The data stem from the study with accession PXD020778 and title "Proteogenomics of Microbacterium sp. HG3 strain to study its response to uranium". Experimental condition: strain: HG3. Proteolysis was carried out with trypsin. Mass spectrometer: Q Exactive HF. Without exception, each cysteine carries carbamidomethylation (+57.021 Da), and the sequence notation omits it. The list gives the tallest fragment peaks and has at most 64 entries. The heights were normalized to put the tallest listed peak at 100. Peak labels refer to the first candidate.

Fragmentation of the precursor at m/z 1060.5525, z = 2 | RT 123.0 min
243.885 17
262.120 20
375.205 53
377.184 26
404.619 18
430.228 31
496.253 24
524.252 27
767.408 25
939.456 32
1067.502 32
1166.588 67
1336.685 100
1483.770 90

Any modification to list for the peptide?
No, none to report.

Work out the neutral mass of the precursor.
Result 2119.090 Da; calc: (m/z − 1.00728) × 2.

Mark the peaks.
y4 at 496.253, y7 at 767.408, y9 at 939.456, y11 at 1166.588, y13 at 1336.685, y14 at 1483.770, b3 at 377.184, b4 at 524.252, internal NF at 262.120, internal NFL at 375.205

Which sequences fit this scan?
1. YVNFLFGLVQGDLGTYSAR (0.90)

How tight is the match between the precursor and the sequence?
From the calculated m/z, 1060.5442, an error of +7.8 ppm follows.

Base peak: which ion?
m/z 1336.685, ion y13, the last 13 residues (GLVQGDLGTYSAR), charge 1+.

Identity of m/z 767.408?
The ion observed at m/z 767.408 is y7. It represents the last 7 residues (LGTYSAR), charge 1+.